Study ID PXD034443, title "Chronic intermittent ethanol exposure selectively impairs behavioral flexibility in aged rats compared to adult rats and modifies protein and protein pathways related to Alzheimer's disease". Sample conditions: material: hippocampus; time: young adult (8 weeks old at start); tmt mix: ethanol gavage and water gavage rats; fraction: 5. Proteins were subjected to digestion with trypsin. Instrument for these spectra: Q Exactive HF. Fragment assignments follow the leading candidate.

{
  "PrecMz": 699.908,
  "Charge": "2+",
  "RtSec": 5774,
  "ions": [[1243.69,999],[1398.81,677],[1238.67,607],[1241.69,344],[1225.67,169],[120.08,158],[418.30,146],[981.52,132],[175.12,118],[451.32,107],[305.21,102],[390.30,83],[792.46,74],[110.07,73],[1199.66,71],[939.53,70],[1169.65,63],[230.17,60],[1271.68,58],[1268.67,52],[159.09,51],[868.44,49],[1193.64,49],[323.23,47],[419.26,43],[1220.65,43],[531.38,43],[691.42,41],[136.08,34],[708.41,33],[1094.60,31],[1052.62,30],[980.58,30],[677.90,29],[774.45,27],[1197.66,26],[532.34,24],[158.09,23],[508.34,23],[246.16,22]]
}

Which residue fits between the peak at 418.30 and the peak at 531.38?
The two peaks differ by 113.08; this matches leucine or isoleucine (L/I), residue mass 113.08.

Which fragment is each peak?
175.12 y1 +R | 246.16 y2 +A | 708.41 y6 | 868.44 y7 +C(+57.02) | 981.52 y8 +L | 418.30 b1 +(+304.21)-I | 531.38 b2 +L | 691.42 b3 +C(+57.02) | 792.46 b4 +T | 939.53 b5 +F | 1052.62 b6 +L | 158.09 y1-NH3 | 774.45 b4-H2O | 390.30 a1 | 1398.81 parent | 120.08 F immonium | 305.21 intact tag

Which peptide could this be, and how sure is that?
(+304.21)-ILC(+57.02)TFLTAR
Match probability: 0.99

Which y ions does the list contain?
y1, y2, y6, y7 and y8.

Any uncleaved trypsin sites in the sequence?
No missed cleavages.